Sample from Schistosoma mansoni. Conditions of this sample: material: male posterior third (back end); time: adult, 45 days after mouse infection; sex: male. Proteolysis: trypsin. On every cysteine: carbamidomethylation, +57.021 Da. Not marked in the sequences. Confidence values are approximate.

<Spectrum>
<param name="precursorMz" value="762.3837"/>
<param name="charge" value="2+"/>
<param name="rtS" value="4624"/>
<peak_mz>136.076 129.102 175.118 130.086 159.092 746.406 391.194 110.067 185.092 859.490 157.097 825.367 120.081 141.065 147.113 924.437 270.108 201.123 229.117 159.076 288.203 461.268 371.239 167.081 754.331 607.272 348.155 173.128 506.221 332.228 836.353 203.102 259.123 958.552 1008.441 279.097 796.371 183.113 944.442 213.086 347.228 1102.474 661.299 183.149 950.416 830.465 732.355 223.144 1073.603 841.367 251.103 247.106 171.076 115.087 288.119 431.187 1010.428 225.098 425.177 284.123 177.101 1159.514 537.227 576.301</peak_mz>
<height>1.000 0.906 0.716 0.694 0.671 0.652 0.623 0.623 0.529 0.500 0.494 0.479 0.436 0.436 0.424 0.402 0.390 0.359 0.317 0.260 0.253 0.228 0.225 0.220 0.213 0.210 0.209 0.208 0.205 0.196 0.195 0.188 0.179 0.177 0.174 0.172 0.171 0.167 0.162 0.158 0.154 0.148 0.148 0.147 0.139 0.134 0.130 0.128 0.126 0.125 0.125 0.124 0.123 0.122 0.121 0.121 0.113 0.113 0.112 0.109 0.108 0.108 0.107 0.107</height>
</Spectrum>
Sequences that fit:
1. GTEYDVLGLDEGKK 99%
PTMs: none
Cleavages seen: 9 of 13
Precursor neutral mass: 1522.753 Da
Labelled peaks:
129.10	y1-H2O+
130.09	y1-NH3+
136.08	Imm-Y
141.07	b2-H2O+
147.11	y1+
159.08	b2+
270.11	b3-H2O+
288.12	b3+
332.23	y3+
461.27	y4+
576.30	y5+
746.41	y7+
859.49	y8+
958.55	y9+